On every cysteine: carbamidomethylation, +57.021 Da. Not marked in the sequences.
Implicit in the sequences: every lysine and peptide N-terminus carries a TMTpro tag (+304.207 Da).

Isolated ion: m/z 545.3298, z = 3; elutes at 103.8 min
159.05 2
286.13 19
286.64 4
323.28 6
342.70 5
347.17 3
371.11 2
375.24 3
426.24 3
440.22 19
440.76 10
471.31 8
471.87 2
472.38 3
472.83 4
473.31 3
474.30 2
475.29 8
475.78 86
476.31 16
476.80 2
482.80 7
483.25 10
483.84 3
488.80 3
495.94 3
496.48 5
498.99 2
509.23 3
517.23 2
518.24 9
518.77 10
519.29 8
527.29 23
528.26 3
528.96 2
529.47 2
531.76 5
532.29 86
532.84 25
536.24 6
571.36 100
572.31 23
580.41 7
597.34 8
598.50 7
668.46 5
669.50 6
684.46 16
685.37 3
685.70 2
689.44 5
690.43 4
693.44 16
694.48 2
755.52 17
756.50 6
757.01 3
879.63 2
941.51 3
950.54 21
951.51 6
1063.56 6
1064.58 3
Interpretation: FQLWAIPVSLR (prob. 99%)
Modified residues: only the fixed ones; Molecular formula: C73[13C]7H125N17[15N]2O17; Calculated monoisotopic mass: 1632.9676 Da; Mass error: -0.0 ppm; Matched intensity: 67%; Cleavages seen: 6 of 10; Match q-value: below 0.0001; Neutral mass: 1632.968 Da
Peaks accounted for:
- y5, 571.36
- b5²⁺, 475.78
- b6²⁺, 532.29
- y5 13C, 572.31
- b5, 950.54
- b4²⁺, 440.22
- y5²⁺, 286.13
- y7, 755.52
- y6, 684.46
- b3, 693.44
- y9-H2O²⁺, 518.77
- y8²⁺, 471.31
- b2, 580.41
- y7 13C, 756.50
- b6, 1063.56
- b5 13C, 951.51
- y6²⁺, 342.70
- b6 13C, 1064.58
- y6 13C, 685.37
- y3, 375.24
- y8, 941.51
- b3 13C, 694.48
- immonium W, 159.05
- b4, 879.63

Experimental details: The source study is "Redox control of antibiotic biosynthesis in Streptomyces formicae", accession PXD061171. Sample from Streptomyces formicae. Sample conditions: material: whole-cell biomass; medium: SFM agar; time: 5 days growth. The proteins underwent trypsin digestion. These are CID spectra acquired on Orbitrap Eclipse. Fragment m/z values are accurate only to about 0.5.